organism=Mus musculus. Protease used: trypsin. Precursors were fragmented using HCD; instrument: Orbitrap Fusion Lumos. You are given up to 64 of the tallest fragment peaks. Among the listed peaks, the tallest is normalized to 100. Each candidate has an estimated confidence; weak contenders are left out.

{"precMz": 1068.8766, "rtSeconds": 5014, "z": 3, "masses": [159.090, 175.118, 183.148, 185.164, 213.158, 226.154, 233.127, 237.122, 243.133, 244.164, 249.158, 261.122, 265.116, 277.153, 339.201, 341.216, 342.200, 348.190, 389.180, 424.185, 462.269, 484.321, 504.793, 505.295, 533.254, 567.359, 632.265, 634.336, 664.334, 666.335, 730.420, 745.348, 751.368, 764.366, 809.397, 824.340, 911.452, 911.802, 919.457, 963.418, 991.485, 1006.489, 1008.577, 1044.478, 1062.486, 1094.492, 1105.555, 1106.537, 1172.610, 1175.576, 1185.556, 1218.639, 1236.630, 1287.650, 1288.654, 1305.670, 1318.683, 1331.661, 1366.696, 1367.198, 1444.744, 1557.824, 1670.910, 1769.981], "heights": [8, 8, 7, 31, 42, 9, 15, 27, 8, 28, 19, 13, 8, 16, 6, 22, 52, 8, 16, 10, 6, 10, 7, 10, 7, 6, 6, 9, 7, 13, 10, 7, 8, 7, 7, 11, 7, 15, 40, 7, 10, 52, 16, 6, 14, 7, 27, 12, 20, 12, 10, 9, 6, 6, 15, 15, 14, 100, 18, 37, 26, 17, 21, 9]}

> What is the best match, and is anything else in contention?
- VLEMPYQGGELSMVILLPKDIEDESTGLK, almost certain

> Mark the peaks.
a2: 185.164
b2: 213.158
b3: 342.200
internal PYQ: 389.180
y5: 505.295
internal PYQGGE: 632.265
y6: 634.336
y12++: 666.335
y9: 991.485
y22++: 1172.610
y23++: 1236.630
y12: 1331.661
y25++: 1366.696
y25++ M+1: 1367.198
y13: 1444.744
y14: 1557.824
y15: 1670.910
y16: 1769.981

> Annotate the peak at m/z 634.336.
Ion: y6. m/z: 634.336. Corresponds to the last 6 residues (ESTGLK), charge 1+.

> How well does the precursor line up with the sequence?
Referenced to the computed m/z of 1068.8855, the error is -8.3 ppm.

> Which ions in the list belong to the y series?
y5, y6, y9, y12, y13, y14, y15, y16, y22, y23 and y25.

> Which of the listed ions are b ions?
b2 and b3.